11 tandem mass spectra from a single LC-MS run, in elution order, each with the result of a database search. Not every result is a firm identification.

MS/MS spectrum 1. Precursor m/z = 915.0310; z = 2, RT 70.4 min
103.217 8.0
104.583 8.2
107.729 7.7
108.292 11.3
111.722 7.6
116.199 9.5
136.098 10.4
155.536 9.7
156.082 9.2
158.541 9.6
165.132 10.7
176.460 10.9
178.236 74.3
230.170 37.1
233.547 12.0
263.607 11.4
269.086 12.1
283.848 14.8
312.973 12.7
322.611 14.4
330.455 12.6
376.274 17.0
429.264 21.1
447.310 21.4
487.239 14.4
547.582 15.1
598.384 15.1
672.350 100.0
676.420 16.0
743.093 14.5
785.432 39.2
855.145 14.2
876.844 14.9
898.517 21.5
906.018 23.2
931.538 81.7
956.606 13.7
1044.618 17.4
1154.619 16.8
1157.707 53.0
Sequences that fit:
* [+229.1629]-GAAQN[+0.9840]IIPASTGAAK[+229.1629] | high
Protein's organism: Felis catus
Annotation:
b5	672.350
y8	931.538
y10	1157.707
b6	785.432
tag ion	230.170
prec-H2O++	906.018
b7	898.517
y2	447.310
b3	429.264
y9	1044.618
y1	376.274
y5	676.420

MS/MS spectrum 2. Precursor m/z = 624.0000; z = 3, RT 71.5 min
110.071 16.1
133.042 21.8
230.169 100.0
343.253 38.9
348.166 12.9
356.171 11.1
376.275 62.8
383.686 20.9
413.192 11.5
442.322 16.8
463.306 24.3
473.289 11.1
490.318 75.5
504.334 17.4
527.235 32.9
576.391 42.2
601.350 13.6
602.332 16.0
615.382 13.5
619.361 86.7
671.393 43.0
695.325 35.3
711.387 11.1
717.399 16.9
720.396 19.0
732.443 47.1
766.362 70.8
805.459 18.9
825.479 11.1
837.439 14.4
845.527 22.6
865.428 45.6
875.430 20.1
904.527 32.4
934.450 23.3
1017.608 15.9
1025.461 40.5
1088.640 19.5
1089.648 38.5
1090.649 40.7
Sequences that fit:
* AFHGNPAAVC[+57.0215]LLENK[+229.1629] | very high
Protein's organism: Felis catus
Annotation:
tag ion	230.169
y3	619.361
y2	490.318
b8	766.362
y1	376.275
y4	732.443
b9	865.428
b10	1025.461
b7	695.325
b5	527.235
y5	845.527
imm(C(cam))	133.042
b8++	383.686
y11-H2O++	720.396
imm(H)	110.071
y3-NH3	602.332
a9	837.439
y3-H2O	601.350
b7++	348.166
b4	413.192
b3	356.171
y2-NH3	473.289

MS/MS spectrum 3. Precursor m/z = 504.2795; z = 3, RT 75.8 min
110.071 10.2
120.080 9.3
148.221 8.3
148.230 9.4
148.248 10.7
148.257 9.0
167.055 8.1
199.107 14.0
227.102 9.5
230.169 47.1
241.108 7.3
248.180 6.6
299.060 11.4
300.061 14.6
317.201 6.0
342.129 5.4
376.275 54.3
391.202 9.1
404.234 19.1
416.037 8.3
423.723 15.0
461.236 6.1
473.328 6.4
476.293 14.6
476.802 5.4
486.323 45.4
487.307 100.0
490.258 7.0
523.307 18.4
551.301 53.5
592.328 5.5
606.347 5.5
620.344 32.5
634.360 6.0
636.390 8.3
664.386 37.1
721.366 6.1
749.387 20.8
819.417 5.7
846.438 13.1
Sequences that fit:
* [+229.1629]-SSFLPEDEK[+229.1629] at M+1 | very high
Protein's organism: Felis catus
Annotation:
y2-H2O	487.307
y1	376.275
b3	551.301
tag ion	230.169
b4	664.386
y3	620.344
y4	749.387
b2	404.234
a3	523.307
y5++	423.723
int PE-CO	199.107
y5	846.438
int PE	227.102
imm(F)	120.080
a4	636.390
b1	317.201
int PED	342.129

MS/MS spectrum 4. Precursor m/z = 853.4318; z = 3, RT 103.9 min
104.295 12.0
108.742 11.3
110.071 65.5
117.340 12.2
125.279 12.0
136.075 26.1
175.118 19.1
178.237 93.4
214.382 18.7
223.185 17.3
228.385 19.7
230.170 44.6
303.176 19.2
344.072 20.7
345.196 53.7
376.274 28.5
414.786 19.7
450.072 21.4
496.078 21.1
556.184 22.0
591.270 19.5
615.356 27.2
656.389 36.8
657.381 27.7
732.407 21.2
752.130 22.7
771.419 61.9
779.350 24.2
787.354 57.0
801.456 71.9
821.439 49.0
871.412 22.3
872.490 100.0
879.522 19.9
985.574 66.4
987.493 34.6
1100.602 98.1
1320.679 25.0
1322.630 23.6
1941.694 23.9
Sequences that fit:
* [+229.1629]-N[+0.9840]QALNTDNYGHDLASVQALQR | high
* [+229.1629]-NQALN[+0.9840]TDNYGHDLASVQALQR | very low
Localization is not certain.
Protein's organism: Felis catus
Annotation, assuming the first:
y8	872.490
y10	1100.602
y7	801.456
y9	985.574
imm(H)	110.071
b5	771.419
b12++	787.354
b1	345.196
tag ion	230.170
b7	987.493
b4	657.381
y5	615.356
imm(Y)	136.075
y2	303.176
y1	175.118

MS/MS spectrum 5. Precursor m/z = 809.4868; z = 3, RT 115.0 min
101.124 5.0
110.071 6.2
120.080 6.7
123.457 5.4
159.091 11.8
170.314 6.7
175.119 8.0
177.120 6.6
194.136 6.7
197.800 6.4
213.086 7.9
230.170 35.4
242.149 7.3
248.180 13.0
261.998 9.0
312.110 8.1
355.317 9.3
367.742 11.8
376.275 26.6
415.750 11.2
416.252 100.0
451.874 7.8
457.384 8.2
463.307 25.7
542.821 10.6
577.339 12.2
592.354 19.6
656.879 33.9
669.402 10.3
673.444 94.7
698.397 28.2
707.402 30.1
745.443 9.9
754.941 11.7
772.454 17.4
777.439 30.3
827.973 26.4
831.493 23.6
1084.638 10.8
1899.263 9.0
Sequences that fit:
* [+229.1629]-K[+229.1629]EN[+0.9840]GPVVETIQVPLSK[+229.1629] | very high
Protein's organism: Felis catus
Annotation:
b3++	416.252
y4	673.444
tag ion	230.170
b8++	656.879
b9++	707.402
b9-H2O++	698.397
y1	376.275
b11++	827.973
y2	463.307
b3	831.493
b7++	592.354
b10-H2O++	754.941
b6	1084.638
b6++	542.821
int IQ	242.149

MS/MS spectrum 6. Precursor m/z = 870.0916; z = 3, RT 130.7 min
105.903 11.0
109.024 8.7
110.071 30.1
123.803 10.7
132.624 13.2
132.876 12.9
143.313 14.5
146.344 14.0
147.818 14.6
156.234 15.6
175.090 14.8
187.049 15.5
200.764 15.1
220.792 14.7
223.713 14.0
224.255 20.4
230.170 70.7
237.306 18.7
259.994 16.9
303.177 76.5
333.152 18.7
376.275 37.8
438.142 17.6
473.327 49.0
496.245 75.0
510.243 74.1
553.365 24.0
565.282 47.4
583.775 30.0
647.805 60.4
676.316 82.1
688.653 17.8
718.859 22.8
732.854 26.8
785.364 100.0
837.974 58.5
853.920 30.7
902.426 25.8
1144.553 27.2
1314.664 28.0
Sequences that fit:
* [+229.1629]-GYDYGPHFQGILEANLEGN[+0.9840]AGR | high
* [+229.1629]-GYDYGPHFQGILEAN[+0.9840]LEGNAGR | very low
Localization is not certain.
Protein's organism: Felis catus
Annotation, assuming the first:
b5	785.364
b10++	676.316
y3	303.177
b7++	510.243
tag ion	230.170
b9++	647.805
b3	565.282
b13++	853.920
imm(H)	110.071
b8++	583.775
y13	1314.664
y11	1144.553
b11++	732.854
y9	902.426
int FQG	333.152

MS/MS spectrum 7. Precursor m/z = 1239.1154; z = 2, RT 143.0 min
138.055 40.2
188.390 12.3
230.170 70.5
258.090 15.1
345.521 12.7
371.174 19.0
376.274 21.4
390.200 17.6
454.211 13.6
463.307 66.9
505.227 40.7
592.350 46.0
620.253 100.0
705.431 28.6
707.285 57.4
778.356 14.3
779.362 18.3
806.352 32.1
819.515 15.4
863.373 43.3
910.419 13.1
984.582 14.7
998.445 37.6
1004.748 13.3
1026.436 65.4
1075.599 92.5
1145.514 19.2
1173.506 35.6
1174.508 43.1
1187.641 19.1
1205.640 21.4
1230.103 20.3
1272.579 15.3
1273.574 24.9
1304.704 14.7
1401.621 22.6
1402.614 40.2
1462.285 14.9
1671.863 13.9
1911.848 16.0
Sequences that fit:
* [+229.1629]-C[+57.0215]DDSVGYFVEPC[+57.0215]IIESK[+229.1629] at M+1 | very high
Protein's organism: Felis catus
Annotation:
b3	620.253
y7	1075.599
tag ion	230.170
y2	463.307
b7	1026.436
b4	707.285
y3	592.350
b6	863.373
b8 iso1	1174.508
b2	505.227
b10 iso1	1402.614
a7	998.445
b8	1173.506
b5	806.352
y4	705.431
b9 iso1	1273.574
b10	1401.621
y1	376.274
prec-NH3++	1230.103
a8	1145.514
int PC[+57.0215]I	371.174
a5 iso1	779.362
b1	390.200
b9	1272.579
int PC[+57.0215]	258.090
a5	778.356

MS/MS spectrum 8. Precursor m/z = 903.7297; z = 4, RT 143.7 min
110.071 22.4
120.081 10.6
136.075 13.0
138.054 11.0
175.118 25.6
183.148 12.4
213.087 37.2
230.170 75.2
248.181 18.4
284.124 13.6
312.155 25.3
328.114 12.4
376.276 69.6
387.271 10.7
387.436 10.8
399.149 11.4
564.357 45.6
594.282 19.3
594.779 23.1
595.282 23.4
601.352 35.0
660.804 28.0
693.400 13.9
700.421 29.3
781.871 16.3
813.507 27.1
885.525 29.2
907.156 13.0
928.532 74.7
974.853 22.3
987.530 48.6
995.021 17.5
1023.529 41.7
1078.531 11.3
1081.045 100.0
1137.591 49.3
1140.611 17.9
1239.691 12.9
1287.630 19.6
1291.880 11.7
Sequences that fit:
* [+229.1629]-SLGNVIDPDVVIN[+0.9840]GGQDQSK[+229.1629]EPPYGADVLR | high
Protein's organism: Felis catus
Annotation:
y18++	1081.045
tag ion	230.170
b7	928.532
y19++	1137.591
y9	987.530
y17++	1023.529
int DP	213.087
b4	601.352
b5	700.421
b6	813.507
y1	175.118
int PDV	312.155
b9	1140.611
y16++	995.021
imm(Y)	136.075
b10	1239.691
int DPD	328.114
y3	387.271

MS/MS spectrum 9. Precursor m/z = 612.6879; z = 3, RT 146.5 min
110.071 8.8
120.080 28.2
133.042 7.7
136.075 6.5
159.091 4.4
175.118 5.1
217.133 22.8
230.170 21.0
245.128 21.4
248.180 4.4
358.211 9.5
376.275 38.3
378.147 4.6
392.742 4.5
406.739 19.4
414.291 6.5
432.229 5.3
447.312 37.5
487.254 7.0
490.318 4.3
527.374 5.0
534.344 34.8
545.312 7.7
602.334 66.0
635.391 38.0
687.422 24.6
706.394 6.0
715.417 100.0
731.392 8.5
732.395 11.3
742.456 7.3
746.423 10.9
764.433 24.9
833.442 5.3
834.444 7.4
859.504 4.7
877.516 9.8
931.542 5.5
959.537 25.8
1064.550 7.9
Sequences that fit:
* [+229.1629]-DSLGIPFLETSAK[+229.1629] | very high
Peptide ends: one end was not made by the enzyme
Annotation:
b5	715.417
b4	602.334
y1	376.275
y4	635.391
y2	447.312
y3	534.344
imm(F)	120.080
b7	959.537
y5	764.433
a5	687.422
int PF-CO	217.133
int PF	245.128
tag ion	230.170
y6	877.516
int IPF	358.211
b3	545.312
int PFLE	487.254
a7	931.542
b2	432.229
y6-H2O	859.504

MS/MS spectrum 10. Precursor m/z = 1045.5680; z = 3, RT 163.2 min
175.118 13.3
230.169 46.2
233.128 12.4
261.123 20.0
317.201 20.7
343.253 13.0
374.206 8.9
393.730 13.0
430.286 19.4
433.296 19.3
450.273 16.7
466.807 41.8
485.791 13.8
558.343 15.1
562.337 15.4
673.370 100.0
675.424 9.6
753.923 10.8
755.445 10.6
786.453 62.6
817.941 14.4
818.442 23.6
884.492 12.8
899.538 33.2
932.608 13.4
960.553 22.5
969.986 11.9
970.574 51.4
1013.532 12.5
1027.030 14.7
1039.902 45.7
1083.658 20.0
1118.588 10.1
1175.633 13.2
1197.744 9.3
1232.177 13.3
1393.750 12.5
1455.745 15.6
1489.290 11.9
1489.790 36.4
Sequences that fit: unassigned

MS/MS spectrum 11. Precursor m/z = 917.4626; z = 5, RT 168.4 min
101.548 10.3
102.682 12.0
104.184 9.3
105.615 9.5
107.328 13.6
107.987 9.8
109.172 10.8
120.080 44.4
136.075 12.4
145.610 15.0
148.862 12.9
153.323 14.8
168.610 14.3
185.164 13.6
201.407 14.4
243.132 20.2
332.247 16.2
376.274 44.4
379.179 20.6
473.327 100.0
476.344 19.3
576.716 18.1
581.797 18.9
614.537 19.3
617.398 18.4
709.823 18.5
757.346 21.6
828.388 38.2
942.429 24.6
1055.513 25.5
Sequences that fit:
* [+229.1629]-GC[+57.0215]YFANIQLNLEMLENLDDFEIRDDDVFIITYPK[+229.1629] at M+1 | very low
* [+229.1629]-GC[+57.0215]YFANIQLN[+0.9840]LEMLENLDDFEIRDDDVFIITYPK[+229.1629] | very low
* [+229.1629]-GC[+57.0215]YFANIQLNLEMLEN[+0.9840]LDDFEIRDDDVFIITYPK[+229.1629] | very low
Either deamidation, or the instrument picked a heavier isotope.
Annotation, assuming the first:
y2	473.327
imm(F)	120.080
y1	376.274
b5	828.388
b7	1055.513
b6	942.429
b4	757.346
int LE	243.132
imm(Y)	136.075

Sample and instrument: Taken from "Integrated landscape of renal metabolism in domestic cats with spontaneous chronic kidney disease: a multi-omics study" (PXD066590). The sample was obtained from Felis catus. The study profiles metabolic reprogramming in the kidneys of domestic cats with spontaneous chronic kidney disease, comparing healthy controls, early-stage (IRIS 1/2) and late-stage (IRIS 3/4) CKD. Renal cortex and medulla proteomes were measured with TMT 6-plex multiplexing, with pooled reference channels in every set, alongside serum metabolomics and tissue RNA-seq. Tissue bead-beaten in RIPA, spiked with beta-lactoglobulin, reduced, alkylated, acetone precipitated, trypsin/Lys-C digested, TMT 6-plex labelled, pooled, RP and SCX cleaned; nanoLC-MS/MS on Orbitrap Fusion Lumos, three injections per TMT set. Sample conditions: material: kidney cortex. Digest: trypsin. Mass spectrometer used: Orbitrap Fusion Lumos.